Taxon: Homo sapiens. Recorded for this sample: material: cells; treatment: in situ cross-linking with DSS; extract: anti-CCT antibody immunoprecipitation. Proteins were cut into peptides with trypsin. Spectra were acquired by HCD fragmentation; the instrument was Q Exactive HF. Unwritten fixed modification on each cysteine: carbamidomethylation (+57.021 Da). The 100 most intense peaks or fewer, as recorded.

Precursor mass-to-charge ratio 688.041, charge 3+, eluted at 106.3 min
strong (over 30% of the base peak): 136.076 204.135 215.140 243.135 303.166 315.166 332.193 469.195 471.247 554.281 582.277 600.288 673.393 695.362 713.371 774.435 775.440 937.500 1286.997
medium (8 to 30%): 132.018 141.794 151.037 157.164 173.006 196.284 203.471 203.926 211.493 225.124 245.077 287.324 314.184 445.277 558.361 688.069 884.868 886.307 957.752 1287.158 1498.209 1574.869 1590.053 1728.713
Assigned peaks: y2 +GK at 204.135, y3 +Q at 332.193, y4 +I at 445.277, y5 +I at 558.361, y6 +D at 673.393, y7 +T at 774.435, y8 +Y at 937.500, b2 +EL at 243.135, b5 +EDL at 600.288, b6 +I at 713.371, y3-H2O at 314.184, y3-NH3 at 315.166, b2-H2O at 225.124, b4-H2O at 469.195, b5-H2O at 582.277, b6-H2O at 695.362, a2 at 215.140, ED internal at 245.077, LEDL internal at 471.247, imm(Y) at 136.076, y7 isotope at 775.440
Leading candidate: ELEDLIIEAVYTDIIQGK - high, 99%
Theoretical neutral mass: 2061.0882 Da | Intensity explained: 61% | Taxon: Homo sapiens | Neutral mass: 2061.101 Da | Order taken from the database: E1-L2, E3-L5, I7-V10, G17-K18